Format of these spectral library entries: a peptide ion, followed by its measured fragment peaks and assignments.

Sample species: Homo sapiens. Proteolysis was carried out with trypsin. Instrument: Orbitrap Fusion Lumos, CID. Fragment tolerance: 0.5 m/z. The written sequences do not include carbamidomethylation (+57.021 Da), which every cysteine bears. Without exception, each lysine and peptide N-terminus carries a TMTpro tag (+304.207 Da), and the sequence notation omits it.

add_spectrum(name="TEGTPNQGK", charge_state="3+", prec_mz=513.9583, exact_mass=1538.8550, x=np.array([175.2, 194.2, 212.1, 230.3, 233.2, 309.8, 310.3, 318.7, 319.3, 323.2, 340.2, 341.2, 375.7, 376.3, 377.3, 386.8, 387.3, 395.7, 404.3, 406.3, 415.7, 416.3, 424.3, 424.9, 425.4, 426.8, 427.8, 443.8, 444.3, 447.3, 448.3, 451.4, 452.3, 452.8, 461.3, 462.4, 463.0, 464.8, 465.3, 478.9, 479.3, 482.0, 491.9, 492.4, 494.2, 495.8, 496.3, 496.6, 497.5, 499.4, 499.9, 502.4, 503.3, 504.9, 505.5, 507.4, 508.0, 508.4, 509.3, 519.4, 532.3, 535.4, 536.3, 536.8, 545.3, 545.9, 579.5, 580.5, 624.3, 636.4, 650.5, 651.5, 675.4, 692.4, 693.4, 694.4, 722.5, 750.5, 794.5, 795.5, 796.4, 797.7, 798.5, 848.4, 852.6, 853.5, 854.5, 865.6, 866.2, 866.6, 867.5, 868.5, 869.5, 869.8, 870.6, 871.6, 872.6, 873.5, 897.5, 904.5]), intensity=np.array([18, 14, 11, 14, 14, 36, 17, 69, 12, 16, 75, 20, 17, 59, 24, 38, 19, 17, 20, 12, 160, 52, 753, 182, 24, 23, 12, 36, 18, 31, 23, 86, 30, 33, 22, 12, 23, 20, 13, 18, 12, 28, 21, 16, 13, 11, 23, 19, 12, 44, 16, 702, 29, 126, 118, 39, 1000, 778, 71, 14, 12, 19, 26, 16, 72, 29, 17, 30, 15, 24, 29, 63, 22, 30, 575, 136, 18, 23, 27, 24, 13, 33, 18, 13, 56, 31, 12, 99, 15, 257, 197, 137, 126, 31, 86, 117, 111, 40, 11, 31]), annotation=["", "", "", "", "", "", "", "", "", "", "", "", "", "", "", "", "", "", "", "", "", "", "y5^2", "", "", "", "", "", "", "", "", "y1", "y1+i", "", "", "", "", "", "", "", "", "", "", "", "", "", "", "", "", "", "", "", "", "", "", "a2", "", "y2", "y2+i", "", "", "", "", "", "", "", "", "", "", "y3", "", "", "", "", "b4", "b4+i", "", "y4", "", "", "", "", "", "", "", "", "", "", "", "", "", "", "", "", "", "", "", "", "", "b6"])
Estimated confidence: 0.99

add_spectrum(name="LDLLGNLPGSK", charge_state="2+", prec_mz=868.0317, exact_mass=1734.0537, x=np.array([418.4, 451.4, 533.4, 534.5, 541.4, 617.5, 646.5, 674.4, 689.4, 691.5, 692.5, 693.0, 693.6, 730.9, 731.5, 750.0, 753.4, 759.7, 761.0, 770.5, 775.4, 787.5, 805.5, 806.0, 806.6, 810.0, 811.6, 813.6, 815.9, 816.5, 816.8, 820.1, 823.8, 825.5, 826.6, 827.4, 830.1, 830.5, 832.2, 832.8, 833.2, 835.6, 836.7, 837.4, 841.0, 841.4, 842.6, 845.7, 846.5, 847.5, 848.1, 848.7, 849.4, 850.0, 850.5, 851.0, 853.7, 855.0, 855.7, 856.2, 859.1, 859.5, 860.0, 882.1, 882.6, 898.7, 919.6, 930.6, 931.7, 964.7, 976.7, 977.7, 983.2, 983.7, 1007.2, 1015.7, 1038.2, 1043.8, 1044.8, 1089.7, 1090.6, 1099.8, 1202.9, 1203.8, 1219.8, 1220.3, 1284.8, 1301.9, 1302.9, 1317.9, 1505.9, 1560.1, 1574.0, 1575.0, 1576.0, 1577.0, 1578.0, 1579.0, 1580.0, 1581.1]), intensity=np.array([49, 118, 244, 34, 53, 38, 150, 35, 32, 30, 1000, 46, 156, 40, 54, 43, 30, 260, 37, 38, 36, 46, 83, 49, 55, 29, 32, 46, 37, 50, 29, 34, 49, 54, 82, 34, 94, 31, 109, 41, 38, 35, 81, 54, 57, 80, 32, 30, 36, 44, 58, 43, 90, 180, 130, 30, 36, 71, 69, 32, 112, 167, 33, 33, 38, 35, 61, 233, 102, 37, 230, 81, 34, 47, 31, 73, 34, 779, 172, 130, 36, 53, 251, 40, 50, 35, 58, 34, 32, 83, 31, 34, 37, 143, 160, 203, 249, 66, 76, 46]), annotation=["b1", "y1", "b2", "b2+i", "", "", "b3", "", "", "", "y4", "", "", "", "", "", "", "b4", "", "", "", "y5-H2O", "y5", "", "", "", "", "", "", "b5", "", "", "", "", "", "", "", "", "", "", "", "", "", "", "", "", "", "", "", "", "", "", "", "", "", "", "", "", "", "", "prec-H2O^2", "", "", "", "", "", "y6", "b6", "b6+i", "", "y7", "y7+i", "", "", "", "a7", "", "b7", "b7+i", "y8", "y8+i", "", "y9", "y9+i", "", "", "b10", "", "", "y10", "", "", "", "", "", "", "", "", "", ""])
Estimated confidence: 0.99